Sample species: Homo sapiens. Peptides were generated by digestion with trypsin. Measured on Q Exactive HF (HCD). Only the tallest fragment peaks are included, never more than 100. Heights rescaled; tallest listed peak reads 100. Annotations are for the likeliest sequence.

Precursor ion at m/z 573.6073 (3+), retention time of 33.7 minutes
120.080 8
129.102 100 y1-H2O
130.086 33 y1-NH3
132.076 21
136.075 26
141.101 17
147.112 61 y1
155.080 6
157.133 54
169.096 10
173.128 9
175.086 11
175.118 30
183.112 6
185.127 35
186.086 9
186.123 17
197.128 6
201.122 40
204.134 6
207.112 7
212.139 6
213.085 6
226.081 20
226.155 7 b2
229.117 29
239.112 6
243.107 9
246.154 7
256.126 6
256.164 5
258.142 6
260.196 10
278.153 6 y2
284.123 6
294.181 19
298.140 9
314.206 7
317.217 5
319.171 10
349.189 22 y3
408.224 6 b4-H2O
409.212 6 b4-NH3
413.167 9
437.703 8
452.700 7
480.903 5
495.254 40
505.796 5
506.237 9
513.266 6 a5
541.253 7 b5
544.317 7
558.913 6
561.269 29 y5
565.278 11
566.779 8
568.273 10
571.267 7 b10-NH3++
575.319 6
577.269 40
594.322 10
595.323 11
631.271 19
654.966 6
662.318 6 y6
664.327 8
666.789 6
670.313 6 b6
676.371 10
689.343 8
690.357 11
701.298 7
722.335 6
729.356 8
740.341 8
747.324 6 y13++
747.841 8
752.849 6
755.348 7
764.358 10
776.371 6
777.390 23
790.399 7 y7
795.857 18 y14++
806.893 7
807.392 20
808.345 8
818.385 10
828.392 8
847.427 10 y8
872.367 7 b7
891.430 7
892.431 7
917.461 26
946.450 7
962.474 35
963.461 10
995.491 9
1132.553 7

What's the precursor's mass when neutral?
1717.800 Da [(m/z − 1.00728) × 3].

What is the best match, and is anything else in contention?
KPAEDEW[Oxidation]GKTPDAMK (confidence 90%)